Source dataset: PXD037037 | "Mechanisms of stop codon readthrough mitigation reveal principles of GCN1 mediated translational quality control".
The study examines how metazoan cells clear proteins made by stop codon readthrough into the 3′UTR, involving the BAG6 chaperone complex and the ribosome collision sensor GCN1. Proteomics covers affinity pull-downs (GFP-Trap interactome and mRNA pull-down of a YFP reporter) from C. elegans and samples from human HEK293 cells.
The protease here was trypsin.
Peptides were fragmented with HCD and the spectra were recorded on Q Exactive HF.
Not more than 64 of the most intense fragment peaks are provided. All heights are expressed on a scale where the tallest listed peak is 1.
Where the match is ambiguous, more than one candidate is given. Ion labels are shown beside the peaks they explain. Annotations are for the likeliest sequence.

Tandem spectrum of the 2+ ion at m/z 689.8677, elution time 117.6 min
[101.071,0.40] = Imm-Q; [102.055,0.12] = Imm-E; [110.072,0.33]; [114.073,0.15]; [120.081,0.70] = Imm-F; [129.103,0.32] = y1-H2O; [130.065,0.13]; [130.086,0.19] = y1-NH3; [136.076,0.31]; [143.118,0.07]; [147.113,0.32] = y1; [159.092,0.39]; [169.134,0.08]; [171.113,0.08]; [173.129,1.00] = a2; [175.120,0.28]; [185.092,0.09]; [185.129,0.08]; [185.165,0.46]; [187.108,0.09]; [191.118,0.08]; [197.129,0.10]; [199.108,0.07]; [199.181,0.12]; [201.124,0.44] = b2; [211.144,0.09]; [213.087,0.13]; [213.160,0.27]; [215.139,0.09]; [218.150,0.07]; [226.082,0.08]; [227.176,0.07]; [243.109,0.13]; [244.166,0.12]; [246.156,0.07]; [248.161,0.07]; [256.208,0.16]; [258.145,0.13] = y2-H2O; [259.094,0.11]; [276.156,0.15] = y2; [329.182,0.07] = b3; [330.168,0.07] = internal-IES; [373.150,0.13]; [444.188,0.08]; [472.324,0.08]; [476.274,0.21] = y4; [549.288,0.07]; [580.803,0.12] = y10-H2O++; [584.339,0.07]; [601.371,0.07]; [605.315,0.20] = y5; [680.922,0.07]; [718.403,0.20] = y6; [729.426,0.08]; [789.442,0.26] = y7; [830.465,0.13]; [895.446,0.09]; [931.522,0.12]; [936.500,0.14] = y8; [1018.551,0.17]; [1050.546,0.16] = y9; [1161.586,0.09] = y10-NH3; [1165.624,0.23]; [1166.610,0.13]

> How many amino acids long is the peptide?
The peptide has 12 residues.

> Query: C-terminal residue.
Lysine, written K.

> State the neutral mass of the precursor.
Neutral mass = 2 × (m/z − 1.00728) = 1377.721 Da.

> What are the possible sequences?
SLQNFAIESIEK
Confidence: 0.99

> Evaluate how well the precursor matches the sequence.
The calculated value is m/z 689.8643, and the resulting error is +5.0 ppm.

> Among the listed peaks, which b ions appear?
b2 and b3.